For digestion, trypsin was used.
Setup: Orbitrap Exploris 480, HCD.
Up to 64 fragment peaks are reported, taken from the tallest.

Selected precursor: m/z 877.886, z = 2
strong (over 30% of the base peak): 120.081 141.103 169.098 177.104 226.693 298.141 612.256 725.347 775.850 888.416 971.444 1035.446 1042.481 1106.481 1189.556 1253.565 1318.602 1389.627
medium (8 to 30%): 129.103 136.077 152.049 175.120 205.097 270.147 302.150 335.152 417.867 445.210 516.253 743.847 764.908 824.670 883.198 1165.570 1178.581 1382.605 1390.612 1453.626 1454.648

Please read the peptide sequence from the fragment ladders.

Converting the precursor at m/z 877.886 (2+) to neutral mass gives 1753.757 Da.

y ions: C-terminus first, starting mass water plus a proton (19.018):
y1 175.120: +156.102 = R
y2 335.152: +160.032 = C(+57.02)
y4 612.256: +277.104 = possibly N + Y
y5 725.347: +113.091 = L/I
y6 888.416: +163.069 = Y
y7 1035.446: +147.030 = M(+15.99)
y8 1106.481: +71.035 = A
y9 1253.565: +147.084 = F
y10 1382.605: +129.040 = E
y11 1453.626: +71.021 = A
Delta mass, final y ion to intact peptide (MH+): 301.14 = a stretch that the mass alone does not identify

We read the b series from the N-terminus, starting from a proton (1.007):
b2 205.097: +204.090 = possibly F + G
b3 302.150: +97.053 = P

So far the sequence reads {204.090}PAEFAM(+15.99)YL{277.104}C(+57.02)R, with masses in place of the unread parts. Mass does not tell L from I, so L stands for either.

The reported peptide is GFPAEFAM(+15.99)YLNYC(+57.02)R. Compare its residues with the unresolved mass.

204.090: GF, 204.090 by calculation
277.104: NY, 277.106 by calculation
The peptide's calculated mass is 1753.759 Da.

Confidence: near certain, 99%
Identified fragments: y1 at 175.12; y2 at 335.15; y4 at 612.26; y5 at 725.35; y6 at 888.42; y7 at 1035.45; y8 at 1106.48; y9 at 1253.57; y10 at 1382.61; y11 at 1453.63; y12²⁺ at 775.85; b2 at 205.10; b3 at 302.15; y7-CH4SO at 971.44; y8-CH4SO at 1042.48; y9-CH4SO at 1189.56; y10-CH4SO at 1318.60; y11-CH4SO at 1389.63; y12-CH4SO²⁺ at 743.85; a2 at 177.10; int PA-CO at 141.10; int PA at 169.10; int PAE at 298.14; int FPAE at 445.21; int PAEFA at 516.25; Imm-F at 120.08; Imm-Y at 136.08